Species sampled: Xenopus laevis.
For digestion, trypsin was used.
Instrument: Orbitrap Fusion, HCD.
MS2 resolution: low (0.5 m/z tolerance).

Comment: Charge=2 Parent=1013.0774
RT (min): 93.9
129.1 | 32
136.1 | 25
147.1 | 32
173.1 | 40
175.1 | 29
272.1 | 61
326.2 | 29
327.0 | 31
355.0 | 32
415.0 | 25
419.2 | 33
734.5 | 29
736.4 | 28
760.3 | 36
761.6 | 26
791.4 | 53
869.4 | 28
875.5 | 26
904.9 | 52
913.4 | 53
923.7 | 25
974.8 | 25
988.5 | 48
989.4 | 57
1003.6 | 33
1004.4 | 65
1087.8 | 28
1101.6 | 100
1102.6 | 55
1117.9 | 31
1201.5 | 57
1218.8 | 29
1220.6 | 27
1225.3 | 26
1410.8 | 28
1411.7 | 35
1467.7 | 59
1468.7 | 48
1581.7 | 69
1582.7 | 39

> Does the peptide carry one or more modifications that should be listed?
No modification to report.

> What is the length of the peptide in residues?
A total of 19 residues.

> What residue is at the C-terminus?
The residue is arginine (R).

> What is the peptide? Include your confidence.
TVSGVNGPLVILDNVKFPR
Confidence: 0.99

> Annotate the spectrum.
1101.6 -> y9; 1581.7 -> y14; 1004.4 -> prec-H2O++; 272.1 -> y2; 1467.7 -> y13; 1102.6 -> y9 13C; 791.4 -> y14++; 913.4 -> y17++; 1468.7 -> y13 13C; 988.5 -> y8; 173.1 -> a2; 1582.7 -> y14 13C; 760.3 -> y6; 419.2 -> y3; 327.0 -> b4-H2O; 175.1 -> y1; 734.5 -> y13++; 1410.8 -> y12; 869.4 -> y16++; 875.5 -> y7

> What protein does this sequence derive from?
Vacuolar proton pump subunit B (atp6v1b2.S, Q7ZTJ4), residues 48 to 66 (shared; other genes: 1).

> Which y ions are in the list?
y1, y2, y3, y6, y7, y8, y9, y12, y13, y14, y16 and y17.

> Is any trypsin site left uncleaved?
The number of missed sites is 1: after K16.

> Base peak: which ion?
m/z 1101.6, ion y9, the last 9 residues (ILDNVKFPR), charge 1+.